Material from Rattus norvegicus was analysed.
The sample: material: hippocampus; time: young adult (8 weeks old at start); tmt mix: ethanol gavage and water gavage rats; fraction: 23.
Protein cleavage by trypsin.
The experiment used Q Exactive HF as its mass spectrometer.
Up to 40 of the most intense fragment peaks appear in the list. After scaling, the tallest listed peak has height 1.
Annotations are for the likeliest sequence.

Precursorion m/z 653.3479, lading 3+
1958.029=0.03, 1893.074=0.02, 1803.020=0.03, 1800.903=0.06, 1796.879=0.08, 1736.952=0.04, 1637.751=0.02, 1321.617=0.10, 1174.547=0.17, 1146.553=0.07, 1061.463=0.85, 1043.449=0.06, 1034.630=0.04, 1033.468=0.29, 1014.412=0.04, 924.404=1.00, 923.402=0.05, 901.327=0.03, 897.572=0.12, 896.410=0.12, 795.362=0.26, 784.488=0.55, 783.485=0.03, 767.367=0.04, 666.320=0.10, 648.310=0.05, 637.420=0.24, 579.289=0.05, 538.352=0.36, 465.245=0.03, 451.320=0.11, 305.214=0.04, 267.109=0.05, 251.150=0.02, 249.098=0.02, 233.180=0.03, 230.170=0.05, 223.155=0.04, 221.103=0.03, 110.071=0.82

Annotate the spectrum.
y1: 451.32
y2: 538.35
y3: 637.42
y4: 784.49
y5: 897.57
y6: 1034.63
b1: 465.25
b2: 579.29
b3: 666.32
b4: 795.36
b5: 924.40
b6: 1061.46
b7: 1174.55
b8: 1321.62
b3-H2O: 648.31
b6-H2O: 1043.45
a4: 767.37
a5: 896.41
a6: 1033.47
a7: 1146.55
prec: 1958.03
HI-CO internal: 223.16
EH-H2O internal: 249.10
HI internal: 251.15
EH internal: 267.11
imm(H): 110.07
tag ion: 305.21

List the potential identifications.
(+304.21)-C(+57.02)NSEEHIFVSK(+304.21) - 0.99

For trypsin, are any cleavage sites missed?
It has none.

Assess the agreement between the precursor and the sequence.
Theory gives m/z 653.3481; the error is then -0.3 ppm.

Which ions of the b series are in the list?
b1, b2, b3, b4, b5, b6, b7 and b8.

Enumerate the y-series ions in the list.
y1, y2, y3, y4, y5 and y6.